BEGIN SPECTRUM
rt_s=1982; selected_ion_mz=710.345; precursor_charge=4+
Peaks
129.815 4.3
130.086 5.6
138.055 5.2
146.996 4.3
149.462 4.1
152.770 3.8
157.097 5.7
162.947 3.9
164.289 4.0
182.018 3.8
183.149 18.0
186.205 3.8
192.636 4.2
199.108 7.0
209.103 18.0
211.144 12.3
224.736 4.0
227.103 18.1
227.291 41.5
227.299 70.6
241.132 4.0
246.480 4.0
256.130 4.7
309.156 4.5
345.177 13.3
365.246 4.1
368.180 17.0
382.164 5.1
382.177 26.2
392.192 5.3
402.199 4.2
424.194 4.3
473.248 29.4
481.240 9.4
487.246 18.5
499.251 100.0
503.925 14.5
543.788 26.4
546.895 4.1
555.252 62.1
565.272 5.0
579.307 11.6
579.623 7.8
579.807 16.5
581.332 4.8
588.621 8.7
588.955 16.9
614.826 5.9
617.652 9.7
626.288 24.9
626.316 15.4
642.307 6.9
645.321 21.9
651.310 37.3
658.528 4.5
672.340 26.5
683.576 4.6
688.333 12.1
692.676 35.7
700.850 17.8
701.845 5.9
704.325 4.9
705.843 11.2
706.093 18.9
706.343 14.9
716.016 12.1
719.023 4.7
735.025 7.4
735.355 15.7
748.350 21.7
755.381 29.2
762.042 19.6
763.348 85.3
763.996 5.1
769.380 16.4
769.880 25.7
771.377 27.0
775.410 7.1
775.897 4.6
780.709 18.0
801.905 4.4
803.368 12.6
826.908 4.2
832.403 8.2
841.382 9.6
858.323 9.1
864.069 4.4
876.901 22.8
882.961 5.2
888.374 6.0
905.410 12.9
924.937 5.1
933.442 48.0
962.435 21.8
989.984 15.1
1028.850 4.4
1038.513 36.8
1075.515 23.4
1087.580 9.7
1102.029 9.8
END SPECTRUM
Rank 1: REGPDAHPILAADGHPELGPDGHPGPGTA (near certain, 99%)
Modifications: none
Molecular formula: C122H184N38O41
Protein match: Integrin alpha-7 (ITGA7, Q13683)
Precursor neutral mass: 2837.351 Da
Assigned peaks: 183.149 PI-CO internal, 199.108 PE-CO internal, 209.103 AH internal, 211.144 PI internal, 227.103 PE internal, 256.130 PGT internal, 309.156 PGPG internal, 345.177 y(4), 382.177 b(7)^2+, 402.199 y(5), 481.240 y(6)-H2O, 487.246 b(9)^2+, 499.251 y(6), 543.788 b(10)^2+, 555.252 b(5), 579.307 b(11)^2+, 579.807 b(11)^2+ isotope, 581.332 PILAAD internal, 588.621 b(17)^3+, 588.955 b(17)^3+ isotope, 614.826 b(12)^2+, 626.288 b(6), 626.316 b(18)^3+, 642.307 y(14)-H2O^2+, 645.321 b(19)^3+, 651.310 y(14)^2+, 672.340 b(13)^2+, 692.676 y(22)^3+, 700.850 b(14)^2+, 705.843 precursor-H2O^4+, 706.093 precursor-NH3^4+, 706.343 precursor-NH3^4+ isotope, 716.016 b(21)^3+, 735.025 b(22)^3+, 735.355 a(7), 748.350 y(16)^2+, 762.042 y(24)^3+, 763.348 b(7), 769.380 b(15)^2+, 769.880 b(15)^2+ isotope, 780.709 b(23)^3+, 841.382 y(18)^2+, 876.901 y(19)^2+, 905.410 y(10), 933.442 y(20)^2+, 962.435 y(11), 989.984 y(21)^2+, 1038.513 y(22)^2+, 1075.515 y(12), 1102.029 b(22)^2+

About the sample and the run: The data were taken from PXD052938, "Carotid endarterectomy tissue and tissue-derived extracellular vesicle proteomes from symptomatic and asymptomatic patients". This one is from Homo sapiens. The protein sample was treated with trypsin for digestion. The spectra come from Orbitrap Exploris 480, and fragmentation was by HCD.